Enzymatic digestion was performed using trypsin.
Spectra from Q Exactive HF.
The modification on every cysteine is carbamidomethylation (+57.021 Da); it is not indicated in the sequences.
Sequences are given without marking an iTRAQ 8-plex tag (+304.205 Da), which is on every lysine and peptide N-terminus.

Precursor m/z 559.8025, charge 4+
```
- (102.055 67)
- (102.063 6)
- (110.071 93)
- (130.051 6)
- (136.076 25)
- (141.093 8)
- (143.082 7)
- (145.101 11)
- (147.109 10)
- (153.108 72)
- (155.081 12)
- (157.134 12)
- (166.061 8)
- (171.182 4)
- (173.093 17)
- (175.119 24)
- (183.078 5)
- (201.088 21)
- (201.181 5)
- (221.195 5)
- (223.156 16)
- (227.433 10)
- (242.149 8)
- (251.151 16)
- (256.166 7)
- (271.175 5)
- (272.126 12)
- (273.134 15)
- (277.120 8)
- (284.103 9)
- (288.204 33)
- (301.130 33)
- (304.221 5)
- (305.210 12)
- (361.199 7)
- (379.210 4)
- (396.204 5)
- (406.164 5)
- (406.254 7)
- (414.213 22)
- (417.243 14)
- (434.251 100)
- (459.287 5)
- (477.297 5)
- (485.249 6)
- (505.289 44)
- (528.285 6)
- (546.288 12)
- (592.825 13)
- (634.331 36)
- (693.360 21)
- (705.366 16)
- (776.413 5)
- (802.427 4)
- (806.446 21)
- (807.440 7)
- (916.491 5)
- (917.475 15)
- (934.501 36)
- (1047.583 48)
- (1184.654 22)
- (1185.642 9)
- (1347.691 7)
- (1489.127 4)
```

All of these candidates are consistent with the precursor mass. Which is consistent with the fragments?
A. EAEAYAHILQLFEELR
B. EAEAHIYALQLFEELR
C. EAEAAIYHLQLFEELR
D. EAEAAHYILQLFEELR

Option C. Number of matched b and y ions: 12 for A, 12 for B, 16 for C and 13 for D.

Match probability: 99%
Fragment matches:
m/z 102.055: imm(E)
m/z 110.071: imm(H)
m/z 136.076: imm(Y)
m/z 143.082: int. AA
m/z 173.093: int. AE-CO
m/z 175.119: y1
m/z 183.078: int. AE-H2O
m/z 201.088: int. AE
m/z 223.156: int. HL-CO
m/z 242.149: int. LQ
m/z 251.151: int. HL
m/z 256.166: int. AAI
m/z 271.175: y2-NH3
m/z 272.126: int. AEA
m/z 273.134: int. YH-CO
m/z 277.120: int. FE
m/z 288.204: y2
m/z 301.130: int. YH
m/z 305.210: tag ion
m/z 379.210: int. HLQ
m/z 406.254: a1
m/z 414.213: int. IYH
m/z 417.243: y3
m/z 434.251: b1
m/z 477.297: a2
m/z 485.249: int. AIYH
m/z 505.289: b2
m/z 528.285: y4-H2O
m/z 546.288: y4
m/z 592.825: y9++
m/z 634.331: b3
m/z 693.360: y5
m/z 705.366: b4
m/z 776.413: b5
m/z 806.446: y6
m/z 916.491: y7-H2O
m/z 917.475: y7-NH3
m/z 934.501: y7
m/z 1047.583: y8
m/z 1184.654: y9
m/z 1347.691: y10